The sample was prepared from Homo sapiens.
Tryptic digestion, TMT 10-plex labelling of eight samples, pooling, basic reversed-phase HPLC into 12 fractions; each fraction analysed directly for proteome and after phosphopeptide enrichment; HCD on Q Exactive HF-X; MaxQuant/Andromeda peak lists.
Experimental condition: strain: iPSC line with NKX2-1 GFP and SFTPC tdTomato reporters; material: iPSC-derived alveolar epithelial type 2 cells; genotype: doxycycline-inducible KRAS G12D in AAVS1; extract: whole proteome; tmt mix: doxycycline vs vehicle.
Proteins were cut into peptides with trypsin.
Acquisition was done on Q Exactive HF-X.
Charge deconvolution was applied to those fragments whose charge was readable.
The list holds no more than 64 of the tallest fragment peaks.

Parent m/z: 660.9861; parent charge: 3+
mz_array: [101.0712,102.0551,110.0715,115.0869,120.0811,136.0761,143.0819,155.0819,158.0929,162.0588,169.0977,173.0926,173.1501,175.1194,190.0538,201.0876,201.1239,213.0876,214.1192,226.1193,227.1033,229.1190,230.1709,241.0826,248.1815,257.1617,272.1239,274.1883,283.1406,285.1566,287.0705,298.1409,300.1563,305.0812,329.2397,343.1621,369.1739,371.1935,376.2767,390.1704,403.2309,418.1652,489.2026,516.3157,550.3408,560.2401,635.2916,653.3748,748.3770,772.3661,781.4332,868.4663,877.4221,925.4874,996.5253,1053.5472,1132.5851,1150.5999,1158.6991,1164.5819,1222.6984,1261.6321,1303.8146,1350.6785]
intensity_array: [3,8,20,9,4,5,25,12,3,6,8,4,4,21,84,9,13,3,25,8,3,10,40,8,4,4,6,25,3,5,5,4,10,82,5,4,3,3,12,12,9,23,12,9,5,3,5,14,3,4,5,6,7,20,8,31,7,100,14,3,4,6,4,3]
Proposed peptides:
1. (ac)-M(ox)DLAAAAEPGAGSQHLEVR	99%
Modified residues: acetylation on the N-terminus and oxidation on M1; Chemical formula: C82H133N25O30S; Monoisotopic mass: 1979.9371 Da; Cleavages seen: 17 of 18; Order not shown by the fragments: A7-E8
Fragment annotation: 175.1194 = y1 | 274.1883 = y2 | 403.2309 = y3 | 516.3157 = y4 | 653.3748 = y5 | 781.4332 = y6 | 868.4663 = y7 | 925.4874 = y8 | 996.5253 = y9 | 1053.5472 = y10 | 1150.5999 = y11 | 1350.6785 = y13 | 190.0538 = b1 | 305.0812 = b2 | 418.1652 = b3 | 489.2026 = b4 | 560.2401 = b5 | 158.0929 = y1-NH3 | 257.1617 = y2-NH3 | 1132.5851 = y11-H2O | 1261.6321 = y12-H2O | 241.0826 = b2-CH4SO | 287.0705 = b2-H2O | 162.0588 = a1 | 390.1704 = a3 | 115.0869 = int. AA-CO | 143.0819 = int. AA | 155.0819 = int. PG | 173.0926 = int. AE-CO | 201.0876 = int. AE | 201.1239 = int. DL-CO | 214.1192 = int. AAA | 226.1193 = int. PGA | 227.1033 = int. EP | 229.1190 = int. DL | 272.1239 = int. AAE | 283.1406 = int. PGAG | 285.1566 = int. AAAA | 298.1409 = int. AEP | 300.1563 = int. DLA | 343.1621 = int. AAAE | 371.1935 = int. DLAA | 101.0712 = Q immonium | 102.0551 = E immonium | 110.0715 = H immonium